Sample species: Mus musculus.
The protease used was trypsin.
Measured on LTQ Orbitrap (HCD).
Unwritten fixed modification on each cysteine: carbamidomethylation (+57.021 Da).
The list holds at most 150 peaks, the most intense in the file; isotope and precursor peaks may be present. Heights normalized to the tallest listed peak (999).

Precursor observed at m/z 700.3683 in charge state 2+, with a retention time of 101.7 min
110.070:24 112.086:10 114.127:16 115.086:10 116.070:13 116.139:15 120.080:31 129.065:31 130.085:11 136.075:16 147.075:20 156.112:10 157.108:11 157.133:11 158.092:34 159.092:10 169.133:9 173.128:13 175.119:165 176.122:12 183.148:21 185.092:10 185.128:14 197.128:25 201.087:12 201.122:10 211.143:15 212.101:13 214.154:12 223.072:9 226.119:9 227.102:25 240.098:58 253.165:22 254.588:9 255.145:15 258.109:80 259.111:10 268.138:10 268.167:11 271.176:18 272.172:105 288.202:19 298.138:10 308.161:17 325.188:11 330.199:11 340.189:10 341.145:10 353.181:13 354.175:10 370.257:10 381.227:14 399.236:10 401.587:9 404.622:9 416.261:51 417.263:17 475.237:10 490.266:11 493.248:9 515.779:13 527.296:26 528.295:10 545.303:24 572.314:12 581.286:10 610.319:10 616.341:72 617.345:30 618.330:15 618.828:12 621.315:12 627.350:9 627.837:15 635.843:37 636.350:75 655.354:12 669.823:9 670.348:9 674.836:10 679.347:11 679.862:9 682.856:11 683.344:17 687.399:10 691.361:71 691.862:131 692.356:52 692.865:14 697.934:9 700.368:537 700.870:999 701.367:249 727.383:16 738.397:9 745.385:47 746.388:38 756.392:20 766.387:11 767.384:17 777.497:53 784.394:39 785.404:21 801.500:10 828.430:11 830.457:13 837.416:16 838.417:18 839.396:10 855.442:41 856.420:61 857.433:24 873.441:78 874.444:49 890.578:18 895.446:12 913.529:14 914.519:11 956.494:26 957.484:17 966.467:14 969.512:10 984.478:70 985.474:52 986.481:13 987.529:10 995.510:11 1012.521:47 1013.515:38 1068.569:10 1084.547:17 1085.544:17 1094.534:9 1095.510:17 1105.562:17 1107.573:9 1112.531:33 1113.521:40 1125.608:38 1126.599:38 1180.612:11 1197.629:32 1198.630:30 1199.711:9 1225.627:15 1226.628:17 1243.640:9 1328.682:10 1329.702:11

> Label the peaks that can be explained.
175.119	y1 +R
288.202	y2 +L
416.261	y3 +Q
545.303	y4 +E
616.341	y5 +A
745.385	y6 +E
873.441	y7 +Q
635.843	y10^2+ +QLR
258.109	b2 +EQ
527.296	b4 +LR
655.354	b5 +Q
784.394	b6 +E
855.442	b7 +A
984.478	b8 +E
1112.531	b9 +Q
1225.627	b10 +L
157.108	y1-18
158.092	y1-17
271.176	y2-17
399.236	y3-17
727.383	y6-18
856.420	y7-17
1012.521	y8-17
1125.608	y9-17
240.098	b2-18
353.181	b3-18
766.387	b6-18
837.416	b7-18
838.417	b7-17
966.467	b8-18
1094.534	b9-18
1095.510	b9-17
1197.629	a10
691.361	p-18^2+
691.862	p-17^2+
700.368	p^2+
201.087	internal-EA
112.086	immonium R-17
176.122	y1 M+1
259.111	b2 M+1
417.263	y3 M+1
528.295	b4 M+1
617.345	y5 M+1
746.388	y6 M+1
785.404	b6 M+1
874.444	y7 M+1
985.474	b8 M+1
986.481	b8 M+2
1198.630	a10 M+1
1226.628	b10 M+1

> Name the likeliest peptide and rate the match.
EQLRQEAEQLR
Match confidence: 0.99
Runners-up: none close

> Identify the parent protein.
Guanine nucleotide-binding protein G(I)/G(S)/G(T) subunit beta-2 (Gnb2, P62880), residues 5 to 15; number of other genes with the same peptide: 1.

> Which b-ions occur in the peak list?
b2, b4, b5, b6, b7, b8, b9 and b10.